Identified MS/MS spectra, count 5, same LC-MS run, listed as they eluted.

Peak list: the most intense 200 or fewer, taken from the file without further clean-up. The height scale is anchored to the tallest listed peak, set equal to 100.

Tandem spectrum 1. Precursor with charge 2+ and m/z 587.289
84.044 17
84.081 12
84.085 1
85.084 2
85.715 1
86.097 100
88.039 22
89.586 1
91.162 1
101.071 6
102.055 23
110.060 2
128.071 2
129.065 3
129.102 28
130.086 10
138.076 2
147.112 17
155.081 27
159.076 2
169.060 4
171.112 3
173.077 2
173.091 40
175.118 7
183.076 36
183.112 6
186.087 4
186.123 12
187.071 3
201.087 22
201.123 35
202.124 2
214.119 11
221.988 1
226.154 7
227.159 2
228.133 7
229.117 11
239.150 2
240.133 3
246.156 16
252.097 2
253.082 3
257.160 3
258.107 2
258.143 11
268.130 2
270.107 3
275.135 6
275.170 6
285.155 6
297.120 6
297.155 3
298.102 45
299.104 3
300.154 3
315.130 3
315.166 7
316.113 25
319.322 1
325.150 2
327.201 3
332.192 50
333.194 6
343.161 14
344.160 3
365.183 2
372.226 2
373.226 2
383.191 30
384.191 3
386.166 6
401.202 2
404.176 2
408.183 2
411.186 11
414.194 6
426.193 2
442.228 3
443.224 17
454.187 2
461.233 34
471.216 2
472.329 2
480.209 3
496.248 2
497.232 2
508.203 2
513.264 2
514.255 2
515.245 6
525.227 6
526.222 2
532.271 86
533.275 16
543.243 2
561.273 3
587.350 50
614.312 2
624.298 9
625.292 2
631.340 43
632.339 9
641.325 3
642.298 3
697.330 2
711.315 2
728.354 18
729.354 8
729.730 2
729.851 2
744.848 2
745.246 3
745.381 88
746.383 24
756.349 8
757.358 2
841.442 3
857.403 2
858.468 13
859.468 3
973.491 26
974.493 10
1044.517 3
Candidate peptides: {"EADINVAEGQK": 0.99}
Bonds covered: 10 of 10; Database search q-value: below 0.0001
Ion assignments: 84.044 -> E-H2O immonium, 84.081 -> K-NH3 immonium, 85.084 -> K-NH3 immonium isotope, 86.097 -> L/I immonium, 88.039 -> D immonium, 101.071 -> Q immonium, 102.055 -> a1, 129.102 -> y1-H2O, 130.086 -> y1-NH3, 147.112 -> y1, 159.076 -> int. AD-CO, 171.112 -> int. VA, 173.091 -> a2, 183.076 -> b2-H2O, 186.087 -> int. GQ, 186.123 -> int. NV-CO, 187.071 -> int. AD, 201.087 -> b2, 201.123 -> int. DI-CO, 202.124 -> int. DI-CO isotope, 214.119 -> int. NV, 228.133 -> int. IN, 229.117 -> int. DI, 257.160 -> y2-H2O, 258.107 -> int. AEG, 258.143 -> y2-NH3, 275.170 -> y2, 285.155 -> int. NVA, 297.120 -> int. EGQ-H2O, 298.102 -> b3-H2O, 299.104 -> b3-H2O isotope, 300.154 -> int. ADI, 315.130 -> int. EGQ, 315.166 -> y3-NH3, 316.113 -> b3, 327.201 -> int. INV, 332.192 -> y3, 333.194 -> y3 isotope, 343.161 -> int. DIN, 344.160 -> int. DIN isotope, 386.166 -> int. AEGQ, 411.186 -> b4-H2O, 414.194 -> int. ADIN, 442.228 -> int. DINV, 443.224 -> y4-H2O, 461.233 -> y4, 514.255 -> y5-H2O, 515.245 -> y5-NH3, 525.227 -> b5-H2O, 532.271 -> y5, 533.275 -> y5 isotope, 543.243 -> b5, 614.312 -> y6-NH3, 624.298 -> b6-H2O, 631.340 -> y6, 632.339 -> y6 isotope, 728.354 -> y7-NH3, 729.354 -> y7-NH3 isotope, 745.381 -> y7, 746.383 -> y7 isotope, 841.442 -> y8-NH3, 858.468 -> y8, 859.468 -> y8 isotope, 973.491 -> y9, 974.493 -> y9 isotope, 1044.517 -> y10

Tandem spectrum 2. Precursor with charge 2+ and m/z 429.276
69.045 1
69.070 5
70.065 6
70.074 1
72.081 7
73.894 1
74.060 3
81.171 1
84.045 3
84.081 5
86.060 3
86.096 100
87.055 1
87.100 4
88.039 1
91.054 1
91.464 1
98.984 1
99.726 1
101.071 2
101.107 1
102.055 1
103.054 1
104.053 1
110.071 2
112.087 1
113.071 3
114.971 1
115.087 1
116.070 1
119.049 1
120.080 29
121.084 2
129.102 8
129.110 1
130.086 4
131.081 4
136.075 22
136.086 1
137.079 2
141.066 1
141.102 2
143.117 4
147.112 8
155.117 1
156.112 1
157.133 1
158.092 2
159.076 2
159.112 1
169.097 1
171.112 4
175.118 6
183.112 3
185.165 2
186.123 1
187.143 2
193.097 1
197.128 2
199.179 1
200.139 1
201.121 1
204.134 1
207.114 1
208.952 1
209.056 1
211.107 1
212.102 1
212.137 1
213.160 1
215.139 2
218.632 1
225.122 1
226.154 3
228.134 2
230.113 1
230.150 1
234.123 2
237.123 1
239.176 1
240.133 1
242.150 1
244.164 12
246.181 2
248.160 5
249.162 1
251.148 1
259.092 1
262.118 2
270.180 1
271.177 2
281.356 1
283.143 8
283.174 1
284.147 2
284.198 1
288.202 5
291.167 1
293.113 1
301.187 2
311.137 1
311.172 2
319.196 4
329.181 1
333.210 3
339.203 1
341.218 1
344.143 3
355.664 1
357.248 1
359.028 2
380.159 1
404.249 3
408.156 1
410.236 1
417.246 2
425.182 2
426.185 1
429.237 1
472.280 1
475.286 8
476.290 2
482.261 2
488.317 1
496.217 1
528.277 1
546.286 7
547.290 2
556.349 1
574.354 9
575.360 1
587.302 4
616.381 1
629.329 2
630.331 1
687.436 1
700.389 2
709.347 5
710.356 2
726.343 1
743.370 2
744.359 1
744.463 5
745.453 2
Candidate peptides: {"LGIVAASVK": 0.99}
Bonds covered: 8 of 8; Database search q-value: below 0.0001
Ion assignments: 72.081 -> V immonium, 84.081 -> K-NH3 immonium, 86.096 -> L/I immonium, 87.100 -> L/I immonium isotope, 101.107 -> K immonium, 129.102 -> y1-H2O, 130.086 -> y1-NH3, 131.081 -> int. AS-CO, 141.066 -> int. AS-H2O, 143.117 -> a2, 147.112 -> y1, 159.076 -> int. AS, 171.112 -> b2, 185.165 -> int. IV-CO, 212.102 -> int. AAS-H2O, 213.160 -> int. IV, 230.113 -> int. AAS, 242.150 -> int. VAA, 246.181 -> y2, 270.180 -> int. GIV, 284.198 -> b3, 329.181 -> int. VAAS, 333.210 -> y3, 341.218 -> int. GIVA, 404.249 -> y4, 475.286 -> y5, 476.290 -> y5 isotope, 556.349 -> y6-H2O, 574.354 -> y6, 575.360 -> y6 isotope, 687.436 -> y7, 744.463 -> y8

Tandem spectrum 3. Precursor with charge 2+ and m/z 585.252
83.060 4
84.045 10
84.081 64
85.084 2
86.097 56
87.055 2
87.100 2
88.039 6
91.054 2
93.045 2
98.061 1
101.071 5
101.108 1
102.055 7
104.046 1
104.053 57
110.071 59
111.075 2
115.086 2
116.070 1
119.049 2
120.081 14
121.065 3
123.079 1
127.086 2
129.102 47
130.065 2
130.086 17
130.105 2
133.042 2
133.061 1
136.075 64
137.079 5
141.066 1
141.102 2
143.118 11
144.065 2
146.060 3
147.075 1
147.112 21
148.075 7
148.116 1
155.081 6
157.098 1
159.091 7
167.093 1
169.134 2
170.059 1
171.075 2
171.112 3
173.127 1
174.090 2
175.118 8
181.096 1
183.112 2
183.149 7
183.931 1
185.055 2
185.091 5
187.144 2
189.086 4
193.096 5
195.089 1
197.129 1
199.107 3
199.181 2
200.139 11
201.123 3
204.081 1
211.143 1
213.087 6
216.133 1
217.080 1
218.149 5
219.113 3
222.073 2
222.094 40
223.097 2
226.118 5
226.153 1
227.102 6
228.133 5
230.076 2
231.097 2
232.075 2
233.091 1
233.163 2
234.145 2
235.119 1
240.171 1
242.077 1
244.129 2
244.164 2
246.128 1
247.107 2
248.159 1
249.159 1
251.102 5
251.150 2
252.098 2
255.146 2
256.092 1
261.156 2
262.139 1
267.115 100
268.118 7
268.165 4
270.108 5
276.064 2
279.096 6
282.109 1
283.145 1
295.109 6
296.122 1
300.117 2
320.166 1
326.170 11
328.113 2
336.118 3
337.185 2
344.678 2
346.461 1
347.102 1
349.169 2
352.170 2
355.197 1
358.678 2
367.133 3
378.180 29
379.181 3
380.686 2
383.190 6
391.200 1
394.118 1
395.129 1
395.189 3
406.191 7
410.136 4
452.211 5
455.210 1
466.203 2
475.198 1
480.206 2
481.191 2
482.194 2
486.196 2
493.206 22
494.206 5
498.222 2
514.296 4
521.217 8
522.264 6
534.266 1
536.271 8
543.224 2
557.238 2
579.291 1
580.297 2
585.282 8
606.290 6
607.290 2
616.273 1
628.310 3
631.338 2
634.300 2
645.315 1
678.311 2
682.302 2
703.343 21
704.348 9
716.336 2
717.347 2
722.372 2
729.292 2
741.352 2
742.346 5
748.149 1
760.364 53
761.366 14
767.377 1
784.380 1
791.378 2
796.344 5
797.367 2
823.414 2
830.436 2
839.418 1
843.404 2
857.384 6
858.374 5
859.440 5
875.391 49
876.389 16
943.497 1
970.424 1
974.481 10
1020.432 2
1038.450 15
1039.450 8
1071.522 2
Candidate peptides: {"MYDGPLDC(+57.02)AK": 0.99}
Bonds covered: 9 of 9; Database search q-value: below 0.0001
Ion assignments: 84.081 -> K-NH3 immonium, 85.084 -> K-NH3 immonium isotope, 86.097 -> L/I immonium, 87.100 -> L/I immonium isotope, 88.039 -> D immonium, 101.108 -> K immonium, 104.053 -> M immonium, 127.086 -> int. GP-CO, 129.102 -> y1-H2O, 130.086 -> y1-NH3, 130.105 -> y1-H2O isotope, 133.042 -> C(cam) immonium, 136.075 -> Y immonium, 137.079 -> Y immonium isotope, 147.112 -> y1, 148.116 -> y1 isotope, 155.081 -> int. GP, 183.149 -> int. PL-CO, 200.139 -> y2-H2O, 201.123 -> y2-NH3, 204.081 -> int. C(+57.02)A-CO, 211.143 -> int. PL, 218.149 -> y2, 232.075 -> int. C(+57.02)A, 251.102 -> int. YD-CO, 267.115 -> a2, 268.118 -> a2 isotope, 268.165 -> int. GPL, 270.108 -> int. DGP, 276.064 -> int. DC(+57.02), 279.096 -> int. YD, 295.109 -> b2, 326.170 -> int. PLD, 336.118 -> int. YDG, 347.102 -> int. DC(+57.02)A, 378.180 -> y3, 379.181 -> y3 isotope, 380.686 -> y7++, 383.190 -> int. DGPL, 410.136 -> b3, 475.198 -> y4-H2O, 493.206 -> y4, 494.206 -> y4 isotope, 557.238 -> int. PLDC(+57.02)A, 606.290 -> y5, 607.290 -> y5 isotope, 703.343 -> y6, 704.348 -> y6 isotope, 742.346 -> y7-H2O, 760.364 -> y7, 761.366 -> y7 isotope, 857.384 -> y8-H2O, 875.391 -> y8, 876.389 -> y8 isotope, 1038.450 -> y9, 1039.450 -> y9 isotope

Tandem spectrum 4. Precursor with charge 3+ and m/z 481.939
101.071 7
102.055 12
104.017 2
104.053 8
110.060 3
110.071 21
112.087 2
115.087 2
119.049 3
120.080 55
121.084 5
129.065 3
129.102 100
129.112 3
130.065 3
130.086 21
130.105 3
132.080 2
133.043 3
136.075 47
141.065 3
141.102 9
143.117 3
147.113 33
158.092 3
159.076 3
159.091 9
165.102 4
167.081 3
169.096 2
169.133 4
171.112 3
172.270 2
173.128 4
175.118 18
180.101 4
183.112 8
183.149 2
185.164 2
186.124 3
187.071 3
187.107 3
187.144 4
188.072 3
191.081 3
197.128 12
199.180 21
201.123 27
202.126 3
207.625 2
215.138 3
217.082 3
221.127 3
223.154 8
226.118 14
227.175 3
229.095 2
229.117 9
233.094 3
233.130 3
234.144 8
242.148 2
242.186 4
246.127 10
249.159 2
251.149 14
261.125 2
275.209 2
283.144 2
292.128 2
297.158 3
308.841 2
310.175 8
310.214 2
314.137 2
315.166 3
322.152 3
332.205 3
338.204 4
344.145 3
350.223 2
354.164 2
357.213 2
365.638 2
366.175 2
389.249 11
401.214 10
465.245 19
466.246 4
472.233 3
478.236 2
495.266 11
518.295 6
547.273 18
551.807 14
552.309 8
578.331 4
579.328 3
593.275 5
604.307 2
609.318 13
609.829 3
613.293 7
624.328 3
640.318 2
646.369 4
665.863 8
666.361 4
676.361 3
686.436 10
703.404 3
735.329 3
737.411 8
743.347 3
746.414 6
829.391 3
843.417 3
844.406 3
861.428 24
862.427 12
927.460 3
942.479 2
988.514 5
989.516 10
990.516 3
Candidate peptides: {"ILDLKDDLENKK": 0.99}
Bonds covered: 10 of 11; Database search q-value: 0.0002
Ion assignments: 102.055 -> E immonium, 129.102 -> y1-H2O, 130.086 -> y1-NH3, 147.113 -> y1, 199.180 -> a2, 227.175 -> b2, 275.209 -> y2, 344.145 -> int. DDL, 357.213 -> int. DLK, 389.249 -> y3, 495.266 -> y8++, 518.295 -> y4, 551.807 -> y9++, 552.309 -> y9++ isotope, 609.318 -> y10++, 665.863 -> y11++, 666.361 -> y11++ isotope, 746.414 -> y6, 843.417 -> y7-H2O, 844.406 -> y7-NH3, 861.428 -> y7, 862.427 -> y7 isotope, 989.516 -> y8, 990.516 -> y8 isotope

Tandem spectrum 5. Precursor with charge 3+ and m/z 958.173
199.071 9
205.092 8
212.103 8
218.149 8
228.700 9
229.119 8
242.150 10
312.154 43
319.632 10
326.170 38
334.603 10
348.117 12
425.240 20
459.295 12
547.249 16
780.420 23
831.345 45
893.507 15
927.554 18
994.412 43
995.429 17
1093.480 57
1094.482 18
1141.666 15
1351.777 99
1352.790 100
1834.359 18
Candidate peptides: {"NPDVFEEYVIESVPIDVLQNLIQAK": 0.90}
Bonds covered: 9 of 24; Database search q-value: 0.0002
Ion assignments: 212.103 -> b2, 218.149 -> y2, 229.119 -> int. ID, 242.150 -> int. LQ, 312.154 -> int. PDV, 326.170 -> int. PID, 425.240 -> int. VPID, 459.295 -> y4, 831.345 -> b7, 927.554 -> y8, 994.412 -> b8, 1093.480 -> b9, 1094.482 -> b9 isotope, 1141.666 -> y10, 1351.777 -> y12, 1352.790 -> y12 isotope

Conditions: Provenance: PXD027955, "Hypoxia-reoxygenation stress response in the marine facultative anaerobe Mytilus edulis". Taxonomy: Mytilus edulis. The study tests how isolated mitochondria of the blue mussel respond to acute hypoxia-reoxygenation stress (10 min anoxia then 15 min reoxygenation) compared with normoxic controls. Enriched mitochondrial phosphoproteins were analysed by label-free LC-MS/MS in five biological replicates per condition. Sample conditions: material: digestive gland mitochondria; extract: phosphoprotein enrichment; treatment: hypoxia-reoxygenation (10 min anoxia, 15 min reoxygenation). Proteins were digested with trypsin. Instrument for these spectra: Q Exactive.